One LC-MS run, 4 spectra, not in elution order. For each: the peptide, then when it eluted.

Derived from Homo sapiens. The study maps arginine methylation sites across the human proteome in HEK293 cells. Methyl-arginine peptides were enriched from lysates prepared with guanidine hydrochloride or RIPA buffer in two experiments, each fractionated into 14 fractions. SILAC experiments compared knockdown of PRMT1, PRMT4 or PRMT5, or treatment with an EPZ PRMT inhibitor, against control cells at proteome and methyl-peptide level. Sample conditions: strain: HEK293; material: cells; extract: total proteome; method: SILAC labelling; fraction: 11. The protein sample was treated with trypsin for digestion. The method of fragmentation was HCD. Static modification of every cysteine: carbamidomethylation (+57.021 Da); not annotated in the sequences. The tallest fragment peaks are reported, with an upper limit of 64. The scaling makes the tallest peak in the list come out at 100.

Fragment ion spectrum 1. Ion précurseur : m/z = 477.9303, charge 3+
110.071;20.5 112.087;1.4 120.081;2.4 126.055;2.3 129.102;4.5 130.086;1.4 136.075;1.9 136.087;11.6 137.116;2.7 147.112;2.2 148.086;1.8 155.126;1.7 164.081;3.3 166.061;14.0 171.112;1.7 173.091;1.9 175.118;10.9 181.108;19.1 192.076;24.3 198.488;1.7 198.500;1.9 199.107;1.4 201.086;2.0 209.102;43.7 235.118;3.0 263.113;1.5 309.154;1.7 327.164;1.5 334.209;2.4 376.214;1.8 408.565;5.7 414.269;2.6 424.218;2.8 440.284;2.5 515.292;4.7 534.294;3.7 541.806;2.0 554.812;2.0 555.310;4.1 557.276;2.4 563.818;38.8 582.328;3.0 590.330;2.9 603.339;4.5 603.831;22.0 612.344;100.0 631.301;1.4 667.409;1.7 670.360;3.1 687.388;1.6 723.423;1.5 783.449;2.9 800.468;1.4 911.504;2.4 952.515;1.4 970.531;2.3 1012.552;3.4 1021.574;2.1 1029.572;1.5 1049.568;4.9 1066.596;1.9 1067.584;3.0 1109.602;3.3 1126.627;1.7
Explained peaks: 175.12 y1 +R, 687.39 y5, 800.47 y6 +I, 1029.57 y8 +TQ, 515.29 y8 2+, 1126.63 y9 +P, 563.82 y9 2+, 376.21 y9 3+, 612.34 y10 2+ +P, 408.57 y10 3+, 209.10 b2 +AH, 557.28 y4-NH3, 670.36 y5-NH3, 783.45 y6-NH3, 911.50 y7-NH3, 1012.55 y8-NH3, 1109.60 y9-NH3, 554.81 y9-H2O 2+, 555.31 y9-NH3 2+, 603.34 y10-H2O 2+, 603.83 y10-NH3 2+, 181.11 a2, 171.11 internal-PT-CO, 199.11 internal-PT, 235.12 internal-HP, 309.15 internal-PTQ-H2O, 327.16 internal-PTQ, 424.22 internal-PPTQ, 110.07 immonium H, 112.09 immonium R-NH3
Peptide call: AHPPTQILNRER (prob. 99%)
tR = 17.9 min

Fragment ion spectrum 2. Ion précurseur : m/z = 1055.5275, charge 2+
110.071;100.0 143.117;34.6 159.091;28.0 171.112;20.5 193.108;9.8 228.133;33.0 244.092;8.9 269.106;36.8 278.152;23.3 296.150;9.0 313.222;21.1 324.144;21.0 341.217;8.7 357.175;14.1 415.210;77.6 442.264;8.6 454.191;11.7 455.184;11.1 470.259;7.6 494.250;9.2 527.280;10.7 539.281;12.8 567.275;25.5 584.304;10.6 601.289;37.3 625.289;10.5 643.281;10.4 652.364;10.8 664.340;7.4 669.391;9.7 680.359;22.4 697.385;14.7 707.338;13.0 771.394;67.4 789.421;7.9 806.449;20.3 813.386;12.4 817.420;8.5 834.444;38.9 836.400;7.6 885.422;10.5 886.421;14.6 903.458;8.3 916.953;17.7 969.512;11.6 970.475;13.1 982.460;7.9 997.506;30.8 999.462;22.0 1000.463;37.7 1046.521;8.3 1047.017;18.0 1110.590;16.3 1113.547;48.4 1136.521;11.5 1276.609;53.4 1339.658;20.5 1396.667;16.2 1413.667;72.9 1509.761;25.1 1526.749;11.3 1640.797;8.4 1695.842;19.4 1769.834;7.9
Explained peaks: 278.15 y2 +MK, 415.21 y3 +H, 601.29 y4 +W, 771.39 y6 +GL, 886.42 y7 +D, 1000.46 y8 +N, 1113.55 y9 +L, 1276.61 y10 +Y, 1413.67 y11 +H, 707.34 y11 2+, 1526.75 y12 +I, 1640.80 y13 +N, 1769.83 y14 +E, 885.42 y14 2+, 970.48 y16 2+ +GI, 171.11 b2 +GI, 228.13 b3 +G, 341.22 b4 +I, 470.26 b5 +E, 584.30 b6 +N, 697.39 b7 +I, 834.44 b8 +H, 997.51 b9 +Y, 1110.59 b10 +L, 1339.66 b12 +ND, 1509.76 b14 +GL, 1695.84 b15 +W, 916.95 b16 2+ +H, 567.28 b6-NH3, 680.36 b7-NH3, 817.42 b8-NH3, 143.12 a2, 313.22 a4, 442.26 a5, 669.39 a7, 806.45 a8, 969.51 a9, 1046.52 precursor-H2O 2+, 1047.02 precursor-NH3 2+, 244.09 internal-EN, 269.11 internal-HM, 296.15 internal-WH-CO, 324.14 internal-WH, 357.18 internal-IEN, 455.18 internal-WHM, 494.25 internal-GLWH, 110.07 immonium H, 159.09 immonium W
Peptide call: GIGIENIHYLNDGLWHMK (prob. 99%)
tR = 61.0 min

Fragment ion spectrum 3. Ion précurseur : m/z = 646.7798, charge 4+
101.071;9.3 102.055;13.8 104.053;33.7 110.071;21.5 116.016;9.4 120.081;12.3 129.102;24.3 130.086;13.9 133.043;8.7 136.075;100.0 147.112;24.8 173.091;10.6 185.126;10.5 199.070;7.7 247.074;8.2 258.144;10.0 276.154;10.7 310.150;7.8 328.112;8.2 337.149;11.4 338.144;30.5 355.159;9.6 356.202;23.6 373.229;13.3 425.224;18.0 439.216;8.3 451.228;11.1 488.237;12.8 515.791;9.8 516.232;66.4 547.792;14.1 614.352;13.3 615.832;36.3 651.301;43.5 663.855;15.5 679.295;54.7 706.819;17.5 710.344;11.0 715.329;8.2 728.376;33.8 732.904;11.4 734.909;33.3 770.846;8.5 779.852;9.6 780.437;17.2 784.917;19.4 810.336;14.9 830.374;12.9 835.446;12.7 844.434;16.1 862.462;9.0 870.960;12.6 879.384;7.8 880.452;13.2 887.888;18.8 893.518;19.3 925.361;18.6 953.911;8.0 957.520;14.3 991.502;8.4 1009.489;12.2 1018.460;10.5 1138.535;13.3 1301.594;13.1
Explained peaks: 147.11 y1 +K, 276.15 y2 +E, 439.22 y3 +Y, 710.34 y5 +RD, 880.45 y7 +AV, 1009.49 y8 +E, 1138.54 y9 +E, 1301.59 y10 +Y, 651.30 y10 2+, 715.33 y11 2+ +Q, 779.85 y12 2+ +E, 830.37 y13 2+ +T, 887.89 y14 2+ +D, 356.20 b3 +RAQ, 516.23 b4 +C, 679.30 b5 +Y, 810.34 b6 +M, 925.36 b7 +D, 129.10 y1-H2O, 130.09 y1-NH3, 258.14 y2-H2O, 706.82 y11-NH3 2+, 770.85 y12-H2O 2+, 488.24 a4, 247.07 internal-MD, 101.07 immonium Q, 102.06 immonium E, 104.05 immonium M, 133.04 immonium C(cam), 136.08 immonium Y
Peptide call: RAQCYMDTEQYEEAVRDYEK (prob. 99%)
tR = 45.4 min

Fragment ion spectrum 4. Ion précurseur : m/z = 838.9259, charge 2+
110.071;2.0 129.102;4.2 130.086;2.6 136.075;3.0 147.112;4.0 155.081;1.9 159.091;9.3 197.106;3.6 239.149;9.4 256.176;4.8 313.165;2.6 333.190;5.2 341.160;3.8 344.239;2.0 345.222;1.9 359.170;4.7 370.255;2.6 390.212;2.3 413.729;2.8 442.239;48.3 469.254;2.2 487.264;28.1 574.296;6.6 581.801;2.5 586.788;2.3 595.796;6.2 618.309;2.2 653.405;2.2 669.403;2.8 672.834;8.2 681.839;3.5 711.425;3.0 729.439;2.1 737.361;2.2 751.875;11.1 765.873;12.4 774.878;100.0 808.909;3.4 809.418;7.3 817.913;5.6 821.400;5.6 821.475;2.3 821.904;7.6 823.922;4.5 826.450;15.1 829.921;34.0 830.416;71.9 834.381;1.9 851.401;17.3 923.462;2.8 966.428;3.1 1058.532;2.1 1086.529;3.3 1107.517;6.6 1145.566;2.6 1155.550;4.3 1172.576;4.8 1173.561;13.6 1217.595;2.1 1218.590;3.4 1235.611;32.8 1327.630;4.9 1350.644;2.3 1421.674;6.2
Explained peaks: 147.11 y1 +K, 333.19 y2 +W, 390.21 y3 +G, 487.26 y4 +P, 574.30 y5 +S, 737.36 y6 +Y, 851.40 y7 +N, 966.43 y8 +D, 1235.61 y10 +LR, 618.31 y10 2+, 1350.64 y11 +D, 1421.67 y12 +A, 256.18 b2 +VR, 442.24 b4 +AD, 711.43 b6 +LR, 826.45 b7 +D, 413.73 b7 2+, 595.80 b10 2+ +NYS, 672.83 b12 2+ +PG, 765.87 b13 2+ +W, 129.10 y1-H2O, 130.09 y1-NH3, 469.25 y4-H2O, 834.38 y7-NH3, 1217.60 y10-H2O, 1218.59 y10-NH3, 239.15 b2-NH3, 809.42 b7-NH3, 923.46 b8-NH3, 1086.53 b9-NH3, 1172.58 b10-H2O, 1173.56 b10-NH3, 586.79 b10-H2O 2+, 1327.63 b12-NH3, 829.92 precursor-H2O 2+, 830.42 precursor-NH3 2+, 155.08 internal-PG, 341.16 internal-PGW, 136.08 immonium Y, 159.09 immonium W
Peptide call: VRADLRDNYSPGWK (prob. 99%)
tR = 29.6 min